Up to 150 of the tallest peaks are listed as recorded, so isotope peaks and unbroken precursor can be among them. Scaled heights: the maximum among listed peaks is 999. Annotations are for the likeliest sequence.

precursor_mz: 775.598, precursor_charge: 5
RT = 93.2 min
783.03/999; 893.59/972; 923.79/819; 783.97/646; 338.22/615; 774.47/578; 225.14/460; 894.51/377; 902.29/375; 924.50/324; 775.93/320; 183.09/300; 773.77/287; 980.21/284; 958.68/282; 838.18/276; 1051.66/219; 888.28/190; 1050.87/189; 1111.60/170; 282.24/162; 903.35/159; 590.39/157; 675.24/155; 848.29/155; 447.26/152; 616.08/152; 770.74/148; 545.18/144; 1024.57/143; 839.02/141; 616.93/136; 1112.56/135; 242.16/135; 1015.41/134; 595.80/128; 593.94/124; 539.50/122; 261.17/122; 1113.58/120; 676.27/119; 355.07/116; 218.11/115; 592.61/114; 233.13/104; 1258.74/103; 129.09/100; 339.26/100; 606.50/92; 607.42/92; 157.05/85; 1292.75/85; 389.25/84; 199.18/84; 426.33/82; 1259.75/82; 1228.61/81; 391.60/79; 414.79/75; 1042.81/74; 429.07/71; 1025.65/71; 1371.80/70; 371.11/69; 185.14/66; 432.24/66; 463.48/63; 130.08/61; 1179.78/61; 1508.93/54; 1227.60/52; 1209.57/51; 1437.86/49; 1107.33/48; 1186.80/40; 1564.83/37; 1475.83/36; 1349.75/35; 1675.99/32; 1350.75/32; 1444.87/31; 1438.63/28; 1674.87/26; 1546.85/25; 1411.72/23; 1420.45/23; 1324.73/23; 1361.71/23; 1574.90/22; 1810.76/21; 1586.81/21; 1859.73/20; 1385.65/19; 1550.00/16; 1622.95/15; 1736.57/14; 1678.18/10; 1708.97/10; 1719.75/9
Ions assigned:
mz,ion
218.11,y2
426.33,y4
539.50,y5
893.59,y8
447.26,y8^2
1024.57,y9
1111.60,y10
1258.74,y11
1371.80,y12
1674.87,y15
838.18,y15^2
902.29,y16^2
958.68,y17^2
1015.41,y18^2
1050.87,y19^2
1107.33,y20^2
1179.78,y31^3
225.14,b2
338.22,b3
1186.80,b10
593.94,b10^2
1349.75,b11
1564.83,b13
783.03,b13^2
888.28,b15^2
923.79,b16^2
980.21,b17^2
129.09,y1-H2O
1546.85,b13-H2O
675.24,b11^2 or b6-NH3
894.51,y8 isotope
1025.65,y9 isotope
1112.56,y10 isotope
1259.75,y11 isotope
1350.75,b11 isotope
1675.99,y15 isotope
Sequence: SHIPEQLMHIYSQPIAILQTSDLFSMPEQLHAAK 99%
Modifications: none
Matched intensity: 54%
Backbone bonds with an ion: 19 of 33
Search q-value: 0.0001
Protein: Protein FAM171B (Fam171b, Q14CH0)
Protein's organism: Mus musculus
Neutral mass: 3872.954 Da

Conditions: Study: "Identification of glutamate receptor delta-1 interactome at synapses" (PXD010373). organism=Mus musculus. Experimental condition: strain: Swiss; material: brain synaptic membrane fraction; time: postnatal day 15; extract: immunoprecipitation, on-bead tryptic digest. Digestion of the proteins employed trypsin. Peptides were fragmented with HCD and the spectra were recorded on Orbitrap Fusion Lumos. Fragment masses are of low resolution, good to about 0.5 m/z.